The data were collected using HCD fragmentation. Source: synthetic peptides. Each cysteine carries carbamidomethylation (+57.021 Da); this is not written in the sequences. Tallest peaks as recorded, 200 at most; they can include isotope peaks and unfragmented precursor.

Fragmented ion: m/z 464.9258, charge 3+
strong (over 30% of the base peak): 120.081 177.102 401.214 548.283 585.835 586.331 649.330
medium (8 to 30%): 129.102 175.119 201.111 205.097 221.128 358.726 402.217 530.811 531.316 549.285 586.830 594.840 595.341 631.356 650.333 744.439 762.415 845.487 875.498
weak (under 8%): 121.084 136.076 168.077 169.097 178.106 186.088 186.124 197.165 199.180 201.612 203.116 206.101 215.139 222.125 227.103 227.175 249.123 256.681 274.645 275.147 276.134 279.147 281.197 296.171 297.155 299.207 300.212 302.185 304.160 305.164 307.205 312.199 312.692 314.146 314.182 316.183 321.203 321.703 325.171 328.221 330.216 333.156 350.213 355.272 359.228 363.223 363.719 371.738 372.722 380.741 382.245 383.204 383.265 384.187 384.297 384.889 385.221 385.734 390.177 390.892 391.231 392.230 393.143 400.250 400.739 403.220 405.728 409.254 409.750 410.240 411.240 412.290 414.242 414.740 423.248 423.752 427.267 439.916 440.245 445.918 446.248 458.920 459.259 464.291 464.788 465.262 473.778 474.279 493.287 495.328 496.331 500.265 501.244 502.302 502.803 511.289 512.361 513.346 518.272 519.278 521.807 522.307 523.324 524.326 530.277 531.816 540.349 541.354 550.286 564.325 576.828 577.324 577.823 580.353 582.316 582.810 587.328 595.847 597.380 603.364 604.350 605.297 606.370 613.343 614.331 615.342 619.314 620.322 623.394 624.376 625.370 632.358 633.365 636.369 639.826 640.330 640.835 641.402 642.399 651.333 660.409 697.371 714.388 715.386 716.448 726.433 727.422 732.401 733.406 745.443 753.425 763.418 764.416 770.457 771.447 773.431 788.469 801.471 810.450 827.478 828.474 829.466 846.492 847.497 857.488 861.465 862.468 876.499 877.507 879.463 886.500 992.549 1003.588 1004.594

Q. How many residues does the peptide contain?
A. Residues: 12.

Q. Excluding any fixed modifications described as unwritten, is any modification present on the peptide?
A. The answer is no.

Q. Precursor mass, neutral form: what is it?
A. Using (m/z − 1.00728) × 3, the mass is 1391.756 Da.

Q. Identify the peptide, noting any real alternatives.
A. GFQGKLITFPER
Chance of being right: 99%

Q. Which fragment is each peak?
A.
120.081 → immonium F
121.084 → immonium F isotope
175.119 → y1
177.102 → a2
178.106 → a2 isotope
186.088 → int QG
186.124 → int GK
199.180 → int LI-CO
201.111 → y3 2+
201.612 → y3 2+ isotope
205.097 → b2
206.101 → b2 isotope
215.139 → int IT
221.128 → int TF-CO
227.103 → int PE
227.175 → int LI
249.123 → int TF
274.645 → y4 2+
275.147 → y4 2+ isotope
276.134 → int FQ
299.207 → int GKL
300.212 → int GKL isotope
304.160 → y2
305.164 → y2 isotope
314.182 → int QGK
316.183 → b6 2+
325.171 → y5 2+
328.221 → int LIT
333.156 → b3
355.272 → int KLI
363.719 → b7-H2O 2+
372.722 → b7 2+
383.204 → y3-H2O
384.187 → y3-NH3
390.177 → b4
401.214 → y3
402.217 → y3 isotope
403.220 → y3 2nd isotope
412.290 → int GKLI
414.242 → b8-H2O 2+
414.740 → b8-H2O 2+ isotope
423.248 → b8 2+
423.752 → b8 2+ isotope
427.267 → int QGKL
445.918 → y11 3+
458.920 → parent-H2O 3+
459.259 → int ITFP
500.265 → b5-H2O
501.244 → b5-NH3
502.302 → y8 2+
502.803 → y8 2+ isotope
518.272 → b5
519.278 → b5 isotope
521.807 → y9-H2O 2+
522.307 → y9-H2O 2+ isotope
530.277 → y4-H2O
530.811 → y9 2+
531.316 → y9 2+ isotope
531.816 → y9 2+ 2nd isotope
548.283 → y4
549.285 → y4 isotope
550.286 → y4 2nd isotope
585.835 → y10-H2O 2+
586.331 → y10-NH3 2+
586.830 → y10-NH3 2+ isotope
587.328 → y10-NH3 2+ 2nd isotope
594.840 → y10 2+
595.341 → y10 2+ isotope
595.847 → y10 2+ 2nd isotope
603.364 → a6
613.343 → b6-H2O
614.331 → b6-NH3
631.356 → b6
632.358 → b6 isotope
633.365 → b6 2nd isotope
649.330 → y5
650.333 → y5 isotope
651.333 → y5 2nd isotope
716.448 → a7
726.433 → b7-H2O
744.439 → b7
745.443 → b7 isotope
762.415 → y6
763.418 → y6 isotope
764.416 → y6 2nd isotope
827.478 → b8-H2O
828.474 → b8-H2O isotope
845.487 → b8
846.492 → b8 isotope
847.497 → b8 2nd isotope
857.488 → y7-H2O
875.498 → y7
876.499 → y7 isotope
877.507 → y7 2nd isotope
992.549 → b9
1003.588 → y8
1004.594 → y8 isotope